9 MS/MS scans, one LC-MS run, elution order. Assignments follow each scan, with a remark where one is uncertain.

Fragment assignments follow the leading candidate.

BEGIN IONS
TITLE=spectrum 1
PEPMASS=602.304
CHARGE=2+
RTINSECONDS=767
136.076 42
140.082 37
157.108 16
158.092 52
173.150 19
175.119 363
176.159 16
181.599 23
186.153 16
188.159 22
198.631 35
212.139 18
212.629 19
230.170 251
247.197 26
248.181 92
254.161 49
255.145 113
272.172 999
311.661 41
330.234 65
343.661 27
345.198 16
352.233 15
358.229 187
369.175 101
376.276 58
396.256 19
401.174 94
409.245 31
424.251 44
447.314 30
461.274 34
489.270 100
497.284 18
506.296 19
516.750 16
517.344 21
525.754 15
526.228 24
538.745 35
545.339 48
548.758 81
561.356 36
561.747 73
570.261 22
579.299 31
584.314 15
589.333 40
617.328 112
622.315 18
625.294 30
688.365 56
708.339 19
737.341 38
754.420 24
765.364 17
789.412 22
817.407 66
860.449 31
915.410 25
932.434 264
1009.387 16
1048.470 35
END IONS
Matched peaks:
ion	m/z
y1-H2O	157.108
y1-NH3	158.092
y1	175.119
intact tag	230.170
y2-H2O	254.161
y2-NH3	255.145
y2	272.172
a1	330.234
b1	358.229
a2	461.274
b2	489.270
a3	589.333
b3	617.328
b4	688.365
a5	789.412
b5	817.407
b6-NH3	915.410
b6	932.434
Match: (tmt)-QMQAEDPR
Match confidence: strong
Monoisotopic mass: 1202.5917 Da

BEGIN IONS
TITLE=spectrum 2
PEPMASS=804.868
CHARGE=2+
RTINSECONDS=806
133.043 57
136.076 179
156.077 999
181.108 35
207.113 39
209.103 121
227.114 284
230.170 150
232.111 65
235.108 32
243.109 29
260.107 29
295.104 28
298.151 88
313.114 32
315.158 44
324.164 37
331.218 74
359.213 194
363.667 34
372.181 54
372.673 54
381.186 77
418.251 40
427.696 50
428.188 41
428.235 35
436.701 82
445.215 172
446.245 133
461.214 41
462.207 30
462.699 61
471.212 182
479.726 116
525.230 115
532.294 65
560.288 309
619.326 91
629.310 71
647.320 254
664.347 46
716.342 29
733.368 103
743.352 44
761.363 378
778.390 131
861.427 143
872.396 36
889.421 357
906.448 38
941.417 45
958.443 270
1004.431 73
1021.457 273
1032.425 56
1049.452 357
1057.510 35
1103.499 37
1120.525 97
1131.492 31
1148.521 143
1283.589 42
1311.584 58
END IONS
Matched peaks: none
Match: no confident match

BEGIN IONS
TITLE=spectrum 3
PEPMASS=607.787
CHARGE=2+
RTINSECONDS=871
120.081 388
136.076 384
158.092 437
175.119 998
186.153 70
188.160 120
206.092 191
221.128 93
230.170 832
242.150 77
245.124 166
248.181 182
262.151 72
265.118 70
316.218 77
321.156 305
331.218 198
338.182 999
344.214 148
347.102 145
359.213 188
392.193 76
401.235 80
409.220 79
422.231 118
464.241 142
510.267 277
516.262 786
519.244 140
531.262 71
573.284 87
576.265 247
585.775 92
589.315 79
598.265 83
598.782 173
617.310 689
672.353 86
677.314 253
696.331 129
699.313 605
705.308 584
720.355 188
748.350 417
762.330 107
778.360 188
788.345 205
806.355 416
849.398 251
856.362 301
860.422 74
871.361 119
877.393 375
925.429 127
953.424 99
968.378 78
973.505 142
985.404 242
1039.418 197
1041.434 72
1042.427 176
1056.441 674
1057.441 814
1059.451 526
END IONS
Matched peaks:
ion	m/z
imm F	120.081
y1-NH3	158.092
y1	175.119
intact tag	230.170
y2-NH3	245.124
y2	262.151
a1	331.218
internal C(cam)GE	347.102
b1	359.213
y3-NH3	392.193
y3	409.220
y4	510.267
b2	519.244
b3	576.265
parent-H2O(2+)	598.782
a4	677.314
y6	696.331
b4	705.308
a5	778.360
b5-H2O	788.345
b5	806.355
y7	856.362
a6	925.429
b6	953.424
Match: (tmt)-EC(cam)GETFSR
Match confidence: strong
Monoisotopic mass: 1213.5600 Da

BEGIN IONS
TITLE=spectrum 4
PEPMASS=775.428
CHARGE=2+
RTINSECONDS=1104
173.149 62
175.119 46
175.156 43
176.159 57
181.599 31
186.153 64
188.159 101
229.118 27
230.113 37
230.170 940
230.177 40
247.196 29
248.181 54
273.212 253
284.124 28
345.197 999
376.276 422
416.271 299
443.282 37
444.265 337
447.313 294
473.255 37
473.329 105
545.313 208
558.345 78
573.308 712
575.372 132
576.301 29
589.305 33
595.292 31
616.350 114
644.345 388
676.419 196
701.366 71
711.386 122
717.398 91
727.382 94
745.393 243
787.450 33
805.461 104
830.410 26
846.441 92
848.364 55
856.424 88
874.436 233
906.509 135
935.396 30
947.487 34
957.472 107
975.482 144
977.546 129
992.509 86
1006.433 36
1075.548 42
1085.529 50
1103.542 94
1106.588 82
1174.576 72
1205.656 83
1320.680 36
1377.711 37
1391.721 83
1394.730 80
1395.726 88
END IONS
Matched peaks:
ion	m/z
internal VE	229.118
internal TQ	230.113
intact tag	230.170
b1	345.197
y1	376.276
a2	416.271
b2	444.265
y2	447.313
a3	545.313
y3-NH3	558.345
b3	573.308
y3	575.372
a4	616.350
b4	644.345
y4	676.419
a5	717.398
b5-H2O	727.382
b5	745.393
y5-H2O	787.450
y5	805.461
a6	846.441
b6-H2O	856.424
b6	874.436
y6	906.509
a7	947.487
b7-H2O	957.472
b7	975.482
y7	977.546
a8	1075.548
b8-H2O	1085.529
b8	1103.542
y8	1106.588
b9	1174.576
y9	1205.656
Match: (tmt)-DVEATETQAK(tmt)
Match confidence: very strong
Monoisotopic mass: 1548.8401 Da

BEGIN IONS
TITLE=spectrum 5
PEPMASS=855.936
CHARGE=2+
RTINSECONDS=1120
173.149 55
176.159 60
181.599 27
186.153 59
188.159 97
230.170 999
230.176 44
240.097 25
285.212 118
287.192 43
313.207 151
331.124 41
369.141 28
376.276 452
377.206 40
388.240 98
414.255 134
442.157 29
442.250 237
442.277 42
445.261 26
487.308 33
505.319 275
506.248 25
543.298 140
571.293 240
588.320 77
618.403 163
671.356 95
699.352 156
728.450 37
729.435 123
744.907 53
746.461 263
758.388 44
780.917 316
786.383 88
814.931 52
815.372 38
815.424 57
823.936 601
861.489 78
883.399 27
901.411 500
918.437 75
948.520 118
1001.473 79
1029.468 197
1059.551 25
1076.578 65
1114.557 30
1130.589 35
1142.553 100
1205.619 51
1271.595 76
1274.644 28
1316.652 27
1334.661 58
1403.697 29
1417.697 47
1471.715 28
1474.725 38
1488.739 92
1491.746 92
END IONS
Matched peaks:
ion	m/z
intact tag	230.170
internal QSD	331.124
y1	376.276
b1	377.206
b2-CH4SO	442.250
y2-H2O	487.308
y2	505.319
b2	506.248
b3-CH4SO	571.293
y3	618.403
b4-CH4SO	699.352
y4-H2O	728.450
y4-NH3	729.435
y4	746.461
b5-CH4SO	786.383
parent-CH4SO(2+)	823.936
y5	861.489
b6-CH4SO	901.411
y6	948.520
b7-CH4SO	1029.468
y7-NH3	1059.551
y7	1076.578
b8-CH4SO	1142.553
y8	1205.619
b9-CH4SO	1271.595
y9-H2O	1316.652
y9	1334.661
Match: (tmt)-M(ox)EEQSDQLEK(tmt)
Match confidence: very strong
Monoisotopic mass: 1709.8548 Da

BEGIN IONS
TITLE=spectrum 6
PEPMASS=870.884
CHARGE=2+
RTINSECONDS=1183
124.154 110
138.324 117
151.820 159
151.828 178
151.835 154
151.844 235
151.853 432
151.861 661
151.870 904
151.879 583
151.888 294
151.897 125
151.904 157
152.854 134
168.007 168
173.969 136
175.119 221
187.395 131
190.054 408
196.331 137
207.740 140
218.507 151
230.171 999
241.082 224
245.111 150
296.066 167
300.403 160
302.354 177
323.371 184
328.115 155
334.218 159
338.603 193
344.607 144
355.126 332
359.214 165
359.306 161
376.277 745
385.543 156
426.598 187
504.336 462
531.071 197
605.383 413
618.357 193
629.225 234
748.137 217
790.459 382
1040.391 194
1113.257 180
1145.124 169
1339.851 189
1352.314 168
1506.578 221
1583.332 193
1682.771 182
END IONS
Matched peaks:
ion	m/z
b1	190.054
intact tag	230.171
y1	376.277
y2	504.336
y3	605.383
b5-CH4SO	629.225
y5	790.459
Match: (ac)-M(ox)EENMEEGQTQK(tmt)
Match confidence: weak
Other contenders: (ac)-MEENM(ox)EEGQTQK(tmt) (very weak)
The site of the modification is ambiguous.

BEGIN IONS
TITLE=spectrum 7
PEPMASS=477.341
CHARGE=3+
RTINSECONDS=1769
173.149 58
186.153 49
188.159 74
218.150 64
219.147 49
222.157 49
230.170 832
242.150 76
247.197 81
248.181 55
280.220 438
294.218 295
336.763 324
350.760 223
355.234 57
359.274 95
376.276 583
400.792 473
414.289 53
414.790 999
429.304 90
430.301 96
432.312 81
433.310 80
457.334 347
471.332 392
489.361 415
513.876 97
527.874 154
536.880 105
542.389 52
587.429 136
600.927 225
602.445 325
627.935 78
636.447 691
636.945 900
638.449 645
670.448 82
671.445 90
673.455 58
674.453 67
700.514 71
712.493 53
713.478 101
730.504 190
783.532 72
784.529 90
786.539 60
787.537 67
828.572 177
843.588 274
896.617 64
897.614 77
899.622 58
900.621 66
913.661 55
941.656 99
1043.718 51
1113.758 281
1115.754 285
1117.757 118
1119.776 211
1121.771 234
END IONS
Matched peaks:
ion	m/z
intact tag	230.170
internal AVA	242.150
b1(2+)	294.218
b2(2+)	350.760
internal LAVA	355.234
y1	376.276
b5(2+)	471.332
y2	489.361
b6(2+)	527.874
y3-H2O	542.389
b1	587.429
b2	700.514
y5-NH3	713.478
y5	730.504
y6	843.588
a5	913.661
b5	941.656
Match: (tmt)-K(tmt)LAVAIK(tmt)
Match confidence: very weak

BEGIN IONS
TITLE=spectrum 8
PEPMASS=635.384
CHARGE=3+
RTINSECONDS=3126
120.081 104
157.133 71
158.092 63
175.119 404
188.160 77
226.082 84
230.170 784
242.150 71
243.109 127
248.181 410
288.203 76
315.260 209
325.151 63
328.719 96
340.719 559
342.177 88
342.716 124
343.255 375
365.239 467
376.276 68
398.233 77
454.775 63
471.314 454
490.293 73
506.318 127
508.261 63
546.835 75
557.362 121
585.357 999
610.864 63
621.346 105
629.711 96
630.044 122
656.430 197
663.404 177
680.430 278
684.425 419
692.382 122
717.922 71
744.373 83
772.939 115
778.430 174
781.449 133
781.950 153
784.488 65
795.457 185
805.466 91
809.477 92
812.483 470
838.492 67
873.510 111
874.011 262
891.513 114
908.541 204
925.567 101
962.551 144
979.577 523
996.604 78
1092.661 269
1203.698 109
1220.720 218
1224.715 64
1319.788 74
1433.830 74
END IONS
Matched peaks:
ion	m/z
intact tag	230.170
internal VQN	342.177
y1	376.276
y5(2+)	546.835
a3	557.362
b3	585.357
y6(2+)	610.864
parent-NH3(3+)	629.711
parent-NH3(3+) isotope	630.044
a4	656.430
b4	684.425
a5	784.488
b5-NH3	795.457
b5	812.483
y5	1092.661
y6-NH3	1203.698
y6	1220.720
y7	1319.788
Match: (tmt)-NIQVQNMK(tmt)NK(tmt)
Match confidence: very weak
Other contenders: (tmt)-INQVQNMK(tmt)NK(tmt) (very weak)
These differ by one swap of neighbours.

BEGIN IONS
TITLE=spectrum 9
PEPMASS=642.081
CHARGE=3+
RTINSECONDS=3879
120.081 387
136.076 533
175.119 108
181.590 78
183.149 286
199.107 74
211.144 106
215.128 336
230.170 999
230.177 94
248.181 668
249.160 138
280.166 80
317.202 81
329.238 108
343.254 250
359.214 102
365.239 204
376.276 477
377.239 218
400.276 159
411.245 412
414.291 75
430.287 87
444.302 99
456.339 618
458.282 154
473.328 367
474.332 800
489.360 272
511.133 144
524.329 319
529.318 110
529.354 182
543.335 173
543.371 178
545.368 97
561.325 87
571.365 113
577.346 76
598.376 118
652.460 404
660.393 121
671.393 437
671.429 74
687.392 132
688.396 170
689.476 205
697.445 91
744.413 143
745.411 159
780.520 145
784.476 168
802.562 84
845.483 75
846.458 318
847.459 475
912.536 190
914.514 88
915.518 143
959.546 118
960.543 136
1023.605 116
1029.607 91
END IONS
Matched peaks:
ion	m/z
intact tag	230.170
y1	376.276
b2	414.291
y2	489.360
b3	543.335
b4	671.393
y4	689.476
b5	784.476
y5	802.562
b6	912.536
Match: (tmt)-ALEQLQPLLSLLK(tmt)
Match confidence: strong
Monoisotopic mass: 1923.2174 Da

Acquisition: The sample was taken from Rattus norvegicus. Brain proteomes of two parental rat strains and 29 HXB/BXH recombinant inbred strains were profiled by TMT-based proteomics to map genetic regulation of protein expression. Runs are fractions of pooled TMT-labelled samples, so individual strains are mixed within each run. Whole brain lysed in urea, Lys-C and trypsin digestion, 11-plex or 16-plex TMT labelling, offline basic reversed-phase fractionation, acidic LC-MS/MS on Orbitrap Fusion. Recorded for this sample: material: whole brain. Digestion: trypsin. For these measurements the instrument was Orbitrap Fusion and fragmentation was done by HCD.